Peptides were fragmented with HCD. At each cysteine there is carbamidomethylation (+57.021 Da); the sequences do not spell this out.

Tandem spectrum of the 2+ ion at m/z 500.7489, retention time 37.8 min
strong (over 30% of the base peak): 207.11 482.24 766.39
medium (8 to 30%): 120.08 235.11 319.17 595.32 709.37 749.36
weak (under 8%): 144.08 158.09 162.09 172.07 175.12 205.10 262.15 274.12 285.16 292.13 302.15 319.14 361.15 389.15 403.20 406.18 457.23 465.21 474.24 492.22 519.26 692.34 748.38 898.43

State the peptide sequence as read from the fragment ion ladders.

Precursor m/z 500.7489 at 2+ works out to 999.483 Da neutral mass.

With water plus a proton (19.018) as the starting point, the y ladder from the C-terminus reads:
y1 175.12: +156.10 = R
y2 262.15: +87.03 = S
y3 319.17: +57.02 = G
y4 482.24: +163.07 = Y
y5 595.32: +113.08 = L/I
y6 709.37: +114.05 = N
y7 766.39: +57.02 = G
What remains between the final y ion and the whole peptide (MH+)? 234.10 = a gap (could be A + Y, or F + S, or H + P, in either order)

b ions: N-terminus first, starting mass one proton (1.007):
b2 235.11: +234.10 = a gap (could be A + Y, or F + S, or H + P, in either order)
b3 292.13: +57.02 = G
b4 406.18: +114.05 = N
b5 519.26: +113.08 = L/I

That gives {234.10}GNLYGSR; these steps do not settle the rest. L is written for L/I.

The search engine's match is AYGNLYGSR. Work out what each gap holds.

Gap 234.10 -> AY (234.100)
Peptide mass: 999.477 Da (calculated).

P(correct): 0.99
Fragment assignments: y1-NH3+ 158.09; int GN 172.07; y1+ 175.12; a2+ 207.11; b2+ 235.11; y2+ 262.15; b3-H2O+ 274.12; int GNL 285.16; b3+ 292.13; y3-NH3+ 302.15; y3+ 319.17; b4-NH3+ 389.15; b4+ 406.18; y4-NH3+ 465.21; y4+ 482.24; b5+ 519.26; y5+ 595.32; y6-NH3+ 692.34; y6+ 709.37; y7-H2O+ 748.38; y7-NH3+ 749.36; y7+ 766.39